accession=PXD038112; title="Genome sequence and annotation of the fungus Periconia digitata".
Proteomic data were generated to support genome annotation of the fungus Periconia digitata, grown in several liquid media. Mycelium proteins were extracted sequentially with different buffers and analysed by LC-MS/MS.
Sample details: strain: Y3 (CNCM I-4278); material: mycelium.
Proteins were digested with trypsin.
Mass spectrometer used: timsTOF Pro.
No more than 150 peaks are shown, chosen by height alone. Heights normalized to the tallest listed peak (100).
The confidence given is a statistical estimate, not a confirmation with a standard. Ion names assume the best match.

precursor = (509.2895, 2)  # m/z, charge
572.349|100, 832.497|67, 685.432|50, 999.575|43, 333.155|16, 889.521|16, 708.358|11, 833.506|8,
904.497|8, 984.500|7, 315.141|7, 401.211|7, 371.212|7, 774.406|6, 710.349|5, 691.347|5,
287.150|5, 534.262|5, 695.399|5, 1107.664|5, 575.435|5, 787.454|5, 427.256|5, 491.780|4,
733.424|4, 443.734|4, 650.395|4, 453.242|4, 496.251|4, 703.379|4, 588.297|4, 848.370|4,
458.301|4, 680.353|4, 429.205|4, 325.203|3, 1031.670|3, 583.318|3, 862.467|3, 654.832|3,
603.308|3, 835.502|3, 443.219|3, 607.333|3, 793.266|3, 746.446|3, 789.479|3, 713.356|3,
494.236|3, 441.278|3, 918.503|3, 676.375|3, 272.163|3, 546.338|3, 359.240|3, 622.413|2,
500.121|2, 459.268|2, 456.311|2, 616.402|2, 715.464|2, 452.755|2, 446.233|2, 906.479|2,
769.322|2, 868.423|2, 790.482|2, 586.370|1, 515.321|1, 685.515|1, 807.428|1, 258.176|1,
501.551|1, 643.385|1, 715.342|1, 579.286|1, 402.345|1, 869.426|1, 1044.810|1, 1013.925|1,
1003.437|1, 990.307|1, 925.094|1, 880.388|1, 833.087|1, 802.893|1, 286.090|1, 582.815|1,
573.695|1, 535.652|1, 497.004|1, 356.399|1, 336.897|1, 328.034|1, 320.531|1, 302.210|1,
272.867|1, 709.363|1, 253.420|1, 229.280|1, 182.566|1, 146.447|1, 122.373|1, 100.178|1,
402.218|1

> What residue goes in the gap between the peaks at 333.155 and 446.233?
Spacing 113.078 -> leucine or isoleucine (L/I), residue mass 113.084.

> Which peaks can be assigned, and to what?
359.240 y3, 458.301 y4, 515.321 y5, 572.349 y6, 685.432 y7, 832.497 y8, 889.521 y9, 333.155 b3, 446.233 b4, 441.278 y4-NH3, 315.141 b3-H2O, 429.205 b4-NH3, 713.356 b8-NH3, 833.506 y8 iso1

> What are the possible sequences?
QGFIGGVALR, high

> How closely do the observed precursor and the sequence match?
The m/z should be 509.2956 in theory, so the error is -12.0 ppm.

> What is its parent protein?
Eisosome protein 1 (PDIGIT_LOCUS14683, A0A9W4UV44), residues 705 to 714.

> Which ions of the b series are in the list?
b3 and b4.

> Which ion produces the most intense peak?
For m/z 572.349, the assignment is y6: the last 6 residues (GGVALR), charge 1+.